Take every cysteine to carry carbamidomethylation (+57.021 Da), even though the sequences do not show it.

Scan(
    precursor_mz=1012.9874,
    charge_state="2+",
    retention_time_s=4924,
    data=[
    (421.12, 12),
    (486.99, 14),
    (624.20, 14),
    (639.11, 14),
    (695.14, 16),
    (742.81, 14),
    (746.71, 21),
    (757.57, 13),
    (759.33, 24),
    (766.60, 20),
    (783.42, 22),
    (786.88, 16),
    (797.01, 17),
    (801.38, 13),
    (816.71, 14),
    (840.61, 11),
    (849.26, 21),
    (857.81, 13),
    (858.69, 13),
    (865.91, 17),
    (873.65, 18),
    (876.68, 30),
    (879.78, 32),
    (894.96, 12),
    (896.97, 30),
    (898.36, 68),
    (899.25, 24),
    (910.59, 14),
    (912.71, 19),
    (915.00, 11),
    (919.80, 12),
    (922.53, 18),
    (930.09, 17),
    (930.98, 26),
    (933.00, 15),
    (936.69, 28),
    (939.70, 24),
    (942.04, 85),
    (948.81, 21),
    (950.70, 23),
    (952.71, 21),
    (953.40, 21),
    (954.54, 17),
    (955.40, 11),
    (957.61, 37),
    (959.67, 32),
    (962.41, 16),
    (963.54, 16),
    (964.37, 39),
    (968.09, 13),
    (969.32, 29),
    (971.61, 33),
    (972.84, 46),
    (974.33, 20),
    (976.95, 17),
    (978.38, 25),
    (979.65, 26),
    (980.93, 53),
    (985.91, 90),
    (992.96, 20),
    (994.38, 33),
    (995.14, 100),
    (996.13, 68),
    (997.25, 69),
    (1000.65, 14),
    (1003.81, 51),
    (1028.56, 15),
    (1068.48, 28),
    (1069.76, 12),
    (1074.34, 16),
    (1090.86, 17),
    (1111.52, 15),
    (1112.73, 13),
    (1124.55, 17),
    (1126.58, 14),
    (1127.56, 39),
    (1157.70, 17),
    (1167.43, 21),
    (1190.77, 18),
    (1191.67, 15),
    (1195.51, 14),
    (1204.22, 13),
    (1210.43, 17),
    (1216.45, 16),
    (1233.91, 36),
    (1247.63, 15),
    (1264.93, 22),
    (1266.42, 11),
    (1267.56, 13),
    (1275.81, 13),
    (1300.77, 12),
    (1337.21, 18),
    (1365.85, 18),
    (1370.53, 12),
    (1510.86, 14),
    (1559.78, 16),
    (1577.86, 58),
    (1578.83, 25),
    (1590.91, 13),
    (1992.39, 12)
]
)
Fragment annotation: 639.11 y_5+ | 783.42 y_7+ | 898.36 y_8+ | 997.25 y_9+ | 1068.48 y_10+ | 1167.43 y_11+ | 1266.42 y_12+ | 1365.85 y_13+ | 759.33 b_8+ | 957.61 b_10+ | 1028.56 b_11+ | 1127.56 b_12+ | 1003.81 prec-H2O++ | 899.25 y_8+ M+1
Proposed sequence: (ac)-ATASLSSVVVAVDGSEESM(ox)K (prob. 90%)
Modifications: acetylation on the N-terminus and oxidation on M19
Elemental formula: C83H141N21O35S
Calculated monoisotopic mass: 2023.9620 Da
Precursor mass error: -0.8 ppm
Intensity explained: 19%
Cleavages seen: 8 of 19
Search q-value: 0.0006
Precursor neutral mass: 2023.960 Da

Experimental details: The digestion used trypsin. Which fragmentation method? CID. Fragments were measured at unit resolution, so match them within 0.5 m/z.